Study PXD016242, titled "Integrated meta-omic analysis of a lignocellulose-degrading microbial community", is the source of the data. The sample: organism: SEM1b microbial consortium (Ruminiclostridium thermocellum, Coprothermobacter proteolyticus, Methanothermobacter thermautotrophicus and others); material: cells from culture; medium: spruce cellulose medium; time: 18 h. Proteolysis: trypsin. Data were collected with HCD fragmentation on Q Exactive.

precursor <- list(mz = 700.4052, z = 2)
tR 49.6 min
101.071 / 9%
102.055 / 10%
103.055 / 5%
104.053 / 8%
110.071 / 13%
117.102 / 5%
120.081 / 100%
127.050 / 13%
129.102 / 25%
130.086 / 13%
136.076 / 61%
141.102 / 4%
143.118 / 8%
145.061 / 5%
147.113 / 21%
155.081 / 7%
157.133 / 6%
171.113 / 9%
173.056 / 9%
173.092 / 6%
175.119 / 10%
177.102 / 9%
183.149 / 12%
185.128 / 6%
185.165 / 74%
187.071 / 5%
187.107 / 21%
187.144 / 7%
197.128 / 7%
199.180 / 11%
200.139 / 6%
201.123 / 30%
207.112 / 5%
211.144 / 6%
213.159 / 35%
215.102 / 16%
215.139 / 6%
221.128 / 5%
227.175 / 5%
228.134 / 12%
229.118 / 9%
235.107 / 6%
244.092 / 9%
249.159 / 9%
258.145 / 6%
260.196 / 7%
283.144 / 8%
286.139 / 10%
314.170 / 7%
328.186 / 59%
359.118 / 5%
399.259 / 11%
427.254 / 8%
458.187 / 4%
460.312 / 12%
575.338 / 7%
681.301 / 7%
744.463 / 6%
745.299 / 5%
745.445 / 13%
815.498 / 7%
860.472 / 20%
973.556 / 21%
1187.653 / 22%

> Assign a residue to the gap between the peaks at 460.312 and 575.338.
The match is asparagine (N) with deamidation: gap 115.026, residue mass 115.027.

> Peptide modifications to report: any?
Yes, this peptide has deamidation on N9.

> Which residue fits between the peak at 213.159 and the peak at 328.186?
The gap amounts to 115.027; the matching residue is aspartate (D) at residue mass 115.027.

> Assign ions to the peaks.
129.102 (y(1)-H2O) | 130.086 (y(1)-NH3) | 147.113 (y(1)) | 185.165 (a(2)) | 213.159 (b(2)) | 260.196 (y(2)) | 286.139 (int(IDG)) | 314.170 (int(VDV)) | 328.186 (b(3)) | 399.259 (a(4)) | 427.254 (b(4)) | 460.312 (y(4)) | 575.338 (y(5)) | 745.445 (y(7)) | 860.472 (y(8)) | 973.556 (y(9)) | 1187.653 (y(11))

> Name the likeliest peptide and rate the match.
#1 IVDVIDGIN[Deamidated]SLIK (confidence 99%)

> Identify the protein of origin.
Gamma-glutamyl phosphate reductase (proA, A3DC22, Acetivibrio thermocellus), residues 74 to 86.

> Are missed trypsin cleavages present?
It has none.